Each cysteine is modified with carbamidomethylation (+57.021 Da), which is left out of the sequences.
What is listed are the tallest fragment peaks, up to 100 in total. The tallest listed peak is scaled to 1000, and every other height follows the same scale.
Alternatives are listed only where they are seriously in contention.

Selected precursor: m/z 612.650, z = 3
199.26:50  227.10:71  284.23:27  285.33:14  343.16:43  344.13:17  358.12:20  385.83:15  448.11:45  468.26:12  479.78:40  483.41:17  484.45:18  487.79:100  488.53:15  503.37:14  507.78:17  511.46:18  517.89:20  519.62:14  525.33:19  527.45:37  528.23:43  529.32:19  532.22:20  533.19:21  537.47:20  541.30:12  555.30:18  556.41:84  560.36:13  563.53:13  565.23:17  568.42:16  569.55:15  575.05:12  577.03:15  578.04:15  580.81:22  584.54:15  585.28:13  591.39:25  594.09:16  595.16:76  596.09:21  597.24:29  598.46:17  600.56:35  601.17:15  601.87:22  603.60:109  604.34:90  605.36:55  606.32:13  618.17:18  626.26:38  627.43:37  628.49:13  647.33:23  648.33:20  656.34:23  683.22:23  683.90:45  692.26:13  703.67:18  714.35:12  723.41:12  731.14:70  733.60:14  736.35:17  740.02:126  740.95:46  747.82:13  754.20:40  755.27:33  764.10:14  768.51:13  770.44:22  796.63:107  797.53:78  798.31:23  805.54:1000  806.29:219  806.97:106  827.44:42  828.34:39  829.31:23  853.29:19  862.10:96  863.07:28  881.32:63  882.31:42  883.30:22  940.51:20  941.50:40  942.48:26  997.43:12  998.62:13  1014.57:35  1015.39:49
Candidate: ILMLRPADGNETAGSYK
Probability: 0.99
Modified residues: none | Formula: C79H130N22O26S | Calculated mass: 1834.9247 Da | Bond coverage: 6 of 16 | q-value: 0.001 | Protein: transketolase (KP509_24G032100, A0A8T2RVS4) | Order not fixed by the main ion series: L4-P6, A7-E11, A13-K17
Annotation: 227.10 (b2) | 358.12 (b3) | 487.79 (y14-18^3) | 556.41 (y11^2) | 626.26 (y6) | 656.34 (b12^2) | 740.02 (y14^2) | 796.63 (y15-18^2) | 805.54 (y15^2) | 862.10 (y16^2)

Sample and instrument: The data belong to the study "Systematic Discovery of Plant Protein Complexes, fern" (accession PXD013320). The origin of the sample is Ceratopteris richardii. Experimental condition: run type: fraction series; material: frond extract; extract: native extract, size exclusion chromatography. The digesting enzyme was trypsin. Instrument: Orbitrap Fusion. Fragments were measured at unit resolution, so match them within 0.5 m/z.